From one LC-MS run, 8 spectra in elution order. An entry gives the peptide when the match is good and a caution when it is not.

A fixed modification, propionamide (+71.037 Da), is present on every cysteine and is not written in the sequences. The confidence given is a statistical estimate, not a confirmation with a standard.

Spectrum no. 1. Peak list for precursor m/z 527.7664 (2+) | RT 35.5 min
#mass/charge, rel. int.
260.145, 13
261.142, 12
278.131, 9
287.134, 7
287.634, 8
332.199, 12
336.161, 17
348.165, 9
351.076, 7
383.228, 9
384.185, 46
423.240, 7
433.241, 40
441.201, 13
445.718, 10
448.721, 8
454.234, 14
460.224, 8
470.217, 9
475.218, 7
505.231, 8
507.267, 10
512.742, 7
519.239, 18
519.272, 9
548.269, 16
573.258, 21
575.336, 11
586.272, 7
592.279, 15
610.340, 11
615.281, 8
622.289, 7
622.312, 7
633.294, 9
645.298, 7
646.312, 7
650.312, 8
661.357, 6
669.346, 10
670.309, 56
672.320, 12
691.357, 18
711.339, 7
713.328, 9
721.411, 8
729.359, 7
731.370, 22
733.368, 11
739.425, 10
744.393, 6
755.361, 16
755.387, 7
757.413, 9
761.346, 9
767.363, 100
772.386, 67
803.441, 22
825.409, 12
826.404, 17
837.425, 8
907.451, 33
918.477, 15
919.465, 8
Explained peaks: y3 +GQK (332.199); y4 +T (433.241); y5 +D (548.269); y6 +I (661.357); y7 +T(-18.01) (744.393); y8 +Y (907.451); y8^2 (454.234); b4 (507.267); b5 +D (622.289); y8-17^2 (445.718)
Assignment: FYT(-18.01)IDTGQK (fairly confident)
Modifications: dehydration on T3
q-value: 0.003
Source protein: Oxidation resistance protein 1 (OXR1, Q8N573)
Residues: 71-79
Observed mass: 1053.518 Da

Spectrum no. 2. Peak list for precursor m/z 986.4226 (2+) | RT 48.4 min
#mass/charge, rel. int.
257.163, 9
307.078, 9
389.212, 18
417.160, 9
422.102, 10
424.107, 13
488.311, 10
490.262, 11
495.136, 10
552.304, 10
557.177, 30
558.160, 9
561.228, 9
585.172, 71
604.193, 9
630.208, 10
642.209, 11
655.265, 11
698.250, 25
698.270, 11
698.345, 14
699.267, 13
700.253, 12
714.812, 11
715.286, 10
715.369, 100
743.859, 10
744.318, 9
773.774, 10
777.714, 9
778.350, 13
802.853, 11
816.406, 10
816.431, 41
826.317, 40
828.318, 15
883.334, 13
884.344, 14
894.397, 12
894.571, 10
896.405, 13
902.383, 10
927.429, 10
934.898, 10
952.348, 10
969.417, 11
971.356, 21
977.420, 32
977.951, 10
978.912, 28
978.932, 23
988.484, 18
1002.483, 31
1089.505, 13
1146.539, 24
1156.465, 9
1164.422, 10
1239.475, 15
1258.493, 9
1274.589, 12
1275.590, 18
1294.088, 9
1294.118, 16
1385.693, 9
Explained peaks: y3 +DVR (389.212); y4 +T (490.262); y6 +PQ (715.369); y7 +T (816.431); y9 +GE (1002.483); y10 +S (1089.505); y11 +G (1146.539); y12 +Q (1274.589); b2 +(+27.99)-MM(+15.99) (307.078); b3 +D (422.102); b4 +Y (585.172); b5 +L (698.250); b6 +Q (826.317); b7 +G (883.334); y2-17 (257.163); y6-17 (698.345); b8-18 (952.348); b11-18 (1239.475); a4 (557.177); precursor-18^2 (977.420); b7 M+1 (884.344); y12 M+1 (1275.590)
Assignment: (+27.99)-MM(+15.99)DYLQGSGETPQTDVR (leaning); alternatively (+27.99)-M(+15.99)MDYLQGSGETPQTDVR (doubtful)
Source protein: Neutral alpha-glucosidase AB (GANAB, Q14697)
Residues: 338-354
Observed mass: 1970.831 Da

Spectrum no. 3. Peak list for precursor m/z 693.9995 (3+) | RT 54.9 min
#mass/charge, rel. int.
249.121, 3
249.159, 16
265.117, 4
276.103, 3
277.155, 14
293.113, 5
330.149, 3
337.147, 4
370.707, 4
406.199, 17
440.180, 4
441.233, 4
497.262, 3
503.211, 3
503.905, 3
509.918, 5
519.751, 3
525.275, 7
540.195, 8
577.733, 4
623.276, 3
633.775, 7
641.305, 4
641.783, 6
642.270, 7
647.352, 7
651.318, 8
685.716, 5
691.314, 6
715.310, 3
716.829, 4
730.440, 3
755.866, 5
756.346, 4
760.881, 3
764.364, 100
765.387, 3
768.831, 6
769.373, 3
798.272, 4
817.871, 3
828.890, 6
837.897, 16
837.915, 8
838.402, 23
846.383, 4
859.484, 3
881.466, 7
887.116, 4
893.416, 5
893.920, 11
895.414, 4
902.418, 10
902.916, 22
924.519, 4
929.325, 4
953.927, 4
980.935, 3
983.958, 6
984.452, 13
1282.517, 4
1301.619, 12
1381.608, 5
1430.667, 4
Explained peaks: y6 (730.440); y7 +E (859.484); y11 (1301.619); y11^2 (651.318); y12 +E (1430.667); y13^2 +P (764.364); y14^2 +F (837.897); y15^2 +E (902.418); y16^2 +Y (983.958); b2 +IY (277.155); b3 +E (406.199); y14-18^2 (828.890); y15-18^2 (893.416); y15-17^2 (893.920); a2 (249.159); int YE-28 (265.117); int YE (293.113); int YEF (440.180); int EFPE (503.211); int PET(-18.01)DD (540.195); y14^2 M+1 (838.402); y16^2 M+1 (984.452)
Assignment: IYEFPET(-18.01)DDEEENKLVK (doubtful); alternatively IYEFPETD(-18.01)DEEENKLVK (doubtful); alternatively IYEFPETDD(-18.01)EEENKLVK (doubtful); alternatively IYEFPETDDE(-18.01)EENKLVK (doubtful)
Source protein: Septin-7 (SEPTIN7, Q16181)
Residues: 222-238
Observed mass: 2078.977 Da

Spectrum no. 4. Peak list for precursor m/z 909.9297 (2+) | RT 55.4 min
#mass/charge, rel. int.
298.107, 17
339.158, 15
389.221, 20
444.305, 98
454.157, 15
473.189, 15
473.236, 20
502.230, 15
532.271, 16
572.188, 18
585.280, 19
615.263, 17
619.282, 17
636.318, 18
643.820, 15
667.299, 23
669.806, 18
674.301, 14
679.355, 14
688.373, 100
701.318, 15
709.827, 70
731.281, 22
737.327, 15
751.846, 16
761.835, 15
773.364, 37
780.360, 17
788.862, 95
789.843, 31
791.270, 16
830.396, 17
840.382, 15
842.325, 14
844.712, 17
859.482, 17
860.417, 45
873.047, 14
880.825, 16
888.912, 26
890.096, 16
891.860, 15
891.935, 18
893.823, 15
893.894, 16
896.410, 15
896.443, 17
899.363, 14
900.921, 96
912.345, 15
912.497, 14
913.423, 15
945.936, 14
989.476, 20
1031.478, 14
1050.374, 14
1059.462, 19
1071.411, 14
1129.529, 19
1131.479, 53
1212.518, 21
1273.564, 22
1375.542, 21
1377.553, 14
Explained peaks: y3 +LRR (444.305); y5 +ED (688.373); y7 +GD (860.417); y8 +E (989.476); y13^2 (709.827); y15^2 +GT (788.862); b6 (585.280); b9 +SAS (830.396); b12 +EGD (1131.479); b14 +ED (1375.542); y9-17 (1059.462); y10-18 (1129.529); y13-17^2 (701.318); y14-17^2 (751.846); y15-17^2 (780.360); precursor-18^2 (900.921); int DEDL (473.189)
Assignment: LEGTPSSASEGDEDLRR (fairly confident)
Modifications: none
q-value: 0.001
Source protein: Paralemmin-1 (PALM, O75781)
Residues: 56-72
Observed mass: 1817.845 Da

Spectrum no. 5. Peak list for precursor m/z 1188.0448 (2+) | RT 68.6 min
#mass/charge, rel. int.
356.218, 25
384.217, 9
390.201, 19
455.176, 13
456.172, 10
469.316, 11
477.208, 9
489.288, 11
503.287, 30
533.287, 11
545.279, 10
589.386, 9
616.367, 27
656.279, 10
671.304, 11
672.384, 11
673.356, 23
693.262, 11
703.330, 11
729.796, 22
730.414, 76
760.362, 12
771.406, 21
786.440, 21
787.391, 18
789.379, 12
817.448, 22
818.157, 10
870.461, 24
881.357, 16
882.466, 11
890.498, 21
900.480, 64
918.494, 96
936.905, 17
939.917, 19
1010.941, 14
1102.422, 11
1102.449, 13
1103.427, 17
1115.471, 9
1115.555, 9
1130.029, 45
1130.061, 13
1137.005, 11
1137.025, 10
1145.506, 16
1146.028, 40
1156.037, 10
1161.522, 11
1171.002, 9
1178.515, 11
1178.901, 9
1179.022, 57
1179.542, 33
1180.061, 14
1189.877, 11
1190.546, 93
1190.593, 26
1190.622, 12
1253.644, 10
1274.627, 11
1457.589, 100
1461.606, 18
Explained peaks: y12 (1102.449); y17 (1457.589); y21^2 (936.905); b3 +IEL (356.218); b4 +F (503.287); b5 +L (616.367); b6 +N (730.414); b7 +S (817.448); b8 +T (918.494); y10-17 (881.357); b8-18 (900.480); a8 (890.498); precursor-64^2 (1156.037); precursor-17^2 (1179.542); int ELF (390.201)
Assignment: IELFLNSTPGGGSGM(+15.99)GGSGMGGYGR (tentative); alternatively IELFLNSTPGGGSGMGGSGM(+15.99)GGYGR (doubtful)
Source protein: Heterogeneous nuclear ribonucleoprotein H3 (HNRNPH3, P31942)
Residues: 263-287
Observed mass: 2374.075 Da

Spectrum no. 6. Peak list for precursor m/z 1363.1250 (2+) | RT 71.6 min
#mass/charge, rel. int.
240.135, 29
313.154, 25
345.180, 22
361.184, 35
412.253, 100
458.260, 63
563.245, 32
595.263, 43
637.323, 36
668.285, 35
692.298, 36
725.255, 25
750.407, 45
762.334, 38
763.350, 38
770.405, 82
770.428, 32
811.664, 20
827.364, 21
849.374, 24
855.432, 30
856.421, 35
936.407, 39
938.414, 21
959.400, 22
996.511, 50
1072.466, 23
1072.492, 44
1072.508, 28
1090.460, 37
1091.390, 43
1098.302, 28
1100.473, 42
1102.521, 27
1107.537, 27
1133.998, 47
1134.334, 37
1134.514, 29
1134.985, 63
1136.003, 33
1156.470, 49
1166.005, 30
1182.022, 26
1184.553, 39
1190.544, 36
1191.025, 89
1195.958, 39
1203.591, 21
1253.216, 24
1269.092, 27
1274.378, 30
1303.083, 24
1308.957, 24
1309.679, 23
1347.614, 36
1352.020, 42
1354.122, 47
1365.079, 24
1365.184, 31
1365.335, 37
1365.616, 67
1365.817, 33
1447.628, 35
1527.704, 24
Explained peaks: y3 +EGR (361.184); y5 +DS (563.245); y7 +AQ (762.334); y8 +S (849.374); y9 +S (936.407); y20^2 (1133.998); y21^2 +L (1190.544); b4 (345.180); b5 +L (458.260); b8 +PTN (770.405); b10 +PE (996.511); y21-17^2 (1182.022); b11-18 (1107.537); precursor-17^2 (1354.122); int PTN (313.154)
Assignment: STGVLPTNPEESWQVYSSAQDSEGR picked at isotope +1 (fairly confident)
Modifications: none
Source protein: Noelin (OLFM1, Q99784)
Residues: 48-72
Observed mass: 2724.235 Da (M+1 peak)

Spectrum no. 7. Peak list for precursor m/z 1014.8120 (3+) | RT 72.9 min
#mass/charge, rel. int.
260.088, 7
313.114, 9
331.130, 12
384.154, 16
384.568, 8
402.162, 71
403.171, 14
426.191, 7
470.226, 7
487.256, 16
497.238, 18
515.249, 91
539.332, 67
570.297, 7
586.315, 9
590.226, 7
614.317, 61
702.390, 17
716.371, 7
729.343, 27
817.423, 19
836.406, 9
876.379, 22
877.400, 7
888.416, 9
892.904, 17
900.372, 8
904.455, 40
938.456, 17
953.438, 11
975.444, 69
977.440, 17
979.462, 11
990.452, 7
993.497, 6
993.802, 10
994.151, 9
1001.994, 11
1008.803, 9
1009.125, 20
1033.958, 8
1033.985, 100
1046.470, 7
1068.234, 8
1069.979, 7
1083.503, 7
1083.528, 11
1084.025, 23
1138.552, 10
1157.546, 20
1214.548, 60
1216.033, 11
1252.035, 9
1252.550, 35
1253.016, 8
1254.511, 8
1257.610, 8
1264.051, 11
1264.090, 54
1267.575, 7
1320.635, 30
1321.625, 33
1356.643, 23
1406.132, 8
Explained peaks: -
Assignment: no peptide assigned
Observed mass: 3041.414 Da

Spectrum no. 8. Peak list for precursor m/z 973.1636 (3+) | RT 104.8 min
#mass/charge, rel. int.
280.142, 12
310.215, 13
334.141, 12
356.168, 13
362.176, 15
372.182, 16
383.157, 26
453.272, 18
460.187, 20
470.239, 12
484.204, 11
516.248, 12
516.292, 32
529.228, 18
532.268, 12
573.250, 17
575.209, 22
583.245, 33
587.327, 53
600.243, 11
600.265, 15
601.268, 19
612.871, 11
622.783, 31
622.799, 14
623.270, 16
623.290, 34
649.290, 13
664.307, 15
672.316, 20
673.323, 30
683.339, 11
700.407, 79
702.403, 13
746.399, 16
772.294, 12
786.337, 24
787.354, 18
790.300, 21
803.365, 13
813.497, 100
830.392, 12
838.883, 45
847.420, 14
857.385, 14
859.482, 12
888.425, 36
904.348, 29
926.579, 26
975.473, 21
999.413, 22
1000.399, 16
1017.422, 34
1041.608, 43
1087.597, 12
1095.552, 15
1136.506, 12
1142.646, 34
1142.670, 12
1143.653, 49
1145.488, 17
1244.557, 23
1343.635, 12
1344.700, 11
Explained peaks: -
Assignment: unknown
Observed mass: 2916.469 Da

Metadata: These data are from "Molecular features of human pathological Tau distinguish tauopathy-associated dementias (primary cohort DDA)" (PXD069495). Species sampled: Homo sapiens. Recorded for this sample: material: cerebral cortex; clinical group: chronic traumatic encephalopathy; extract: sarkosyl-insoluble fraction. Enzymatic digestion was performed using trypsin. Acquisition was done on timsTOF Pro.